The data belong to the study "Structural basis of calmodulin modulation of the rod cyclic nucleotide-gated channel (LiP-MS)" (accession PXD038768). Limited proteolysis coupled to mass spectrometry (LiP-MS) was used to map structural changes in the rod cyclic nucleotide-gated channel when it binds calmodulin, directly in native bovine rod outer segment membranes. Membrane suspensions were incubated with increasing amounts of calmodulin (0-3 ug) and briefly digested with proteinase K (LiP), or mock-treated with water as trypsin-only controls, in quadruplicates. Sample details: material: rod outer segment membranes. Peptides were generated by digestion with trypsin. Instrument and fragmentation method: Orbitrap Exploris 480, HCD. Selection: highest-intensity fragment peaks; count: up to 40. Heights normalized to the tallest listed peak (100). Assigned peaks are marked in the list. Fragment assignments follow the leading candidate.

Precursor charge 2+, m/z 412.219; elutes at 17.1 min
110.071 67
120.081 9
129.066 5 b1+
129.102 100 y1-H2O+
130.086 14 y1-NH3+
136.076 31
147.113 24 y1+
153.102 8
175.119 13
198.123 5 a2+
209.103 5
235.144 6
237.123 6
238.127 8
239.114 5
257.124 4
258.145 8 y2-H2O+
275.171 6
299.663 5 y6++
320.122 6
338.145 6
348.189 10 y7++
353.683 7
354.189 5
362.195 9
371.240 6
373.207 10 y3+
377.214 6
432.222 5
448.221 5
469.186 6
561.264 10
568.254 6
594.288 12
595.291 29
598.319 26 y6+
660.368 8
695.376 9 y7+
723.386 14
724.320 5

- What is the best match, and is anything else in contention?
  - [Carbamidomethyl]-APPGAPEK, 90%

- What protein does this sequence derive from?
  Synaptophysin (SYP, P20488), residues 235 to 242.